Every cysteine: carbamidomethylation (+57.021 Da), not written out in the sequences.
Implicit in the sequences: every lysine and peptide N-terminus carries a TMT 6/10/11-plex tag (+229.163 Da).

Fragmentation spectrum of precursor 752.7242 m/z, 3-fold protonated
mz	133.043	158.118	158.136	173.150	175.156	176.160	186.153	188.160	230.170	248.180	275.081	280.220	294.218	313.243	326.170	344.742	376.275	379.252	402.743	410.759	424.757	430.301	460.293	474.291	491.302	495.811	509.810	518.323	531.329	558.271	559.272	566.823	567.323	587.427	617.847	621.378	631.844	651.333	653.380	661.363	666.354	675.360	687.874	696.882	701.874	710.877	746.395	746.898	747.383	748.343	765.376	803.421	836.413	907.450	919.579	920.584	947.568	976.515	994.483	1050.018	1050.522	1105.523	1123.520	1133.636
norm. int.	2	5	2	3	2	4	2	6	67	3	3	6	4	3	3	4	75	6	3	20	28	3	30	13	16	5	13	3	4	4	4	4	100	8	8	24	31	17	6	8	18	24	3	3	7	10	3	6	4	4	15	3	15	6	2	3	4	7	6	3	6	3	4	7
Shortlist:
* KTCVADESAANCDK | near certain, 99%
Formula: C84[13C]12H161N22[15N]3O32S2
Precursor mass error: +0.6 ppm
Matched intensity: 72%
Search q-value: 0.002
Source protein: Albumin (Alb, P07724)
Peptide ends: one end was not made by the enzyme
Residues the ladder does not order: none
Annotated peaks: 376.275 = y1, 491.302 = y2, 651.333 = y3, 326.170 = y3^2, 765.376 = y4, 836.413 = y5, 907.450 = y6, 994.483 = y7, 1123.520 = y8, 587.427 = b1, 294.218 = b1^2, 344.742 = b2^2, 424.757 = b3^2, 947.568 = b4, 474.291 = b4^2, 509.810 = b5^2, 1133.636 = b6, 567.323 = b6^2, 631.844 = b7^2, 675.360 = b8^2, 710.877 = b9^2, 746.395 = b10^2, 803.421 = b11^2, 748.343 = y4-17, 1105.523 = y8-18, 666.354 = b8-18^2, 701.874 = b9-18^2, 919.579 = a4, 275.081 = internal NC, 133.043 = imm. C(cam), 230.170 = cleaved tag, 920.584 = a4 13C

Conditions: Origin (species): Mus musculus. Sample conditions: strain: C57BL/6 background; material: tibialis anterior muscle; health: mixed: healthy and Duchenne muscular dystrophy models; multiplexed genotypes: wild type, mdx, mdx52 (3 mice each); fraction: IEF fraction 58. Proteolysis was carried out with trypsin. Spectra were acquired by HCD fragmentation; the instrument was Q Exactive.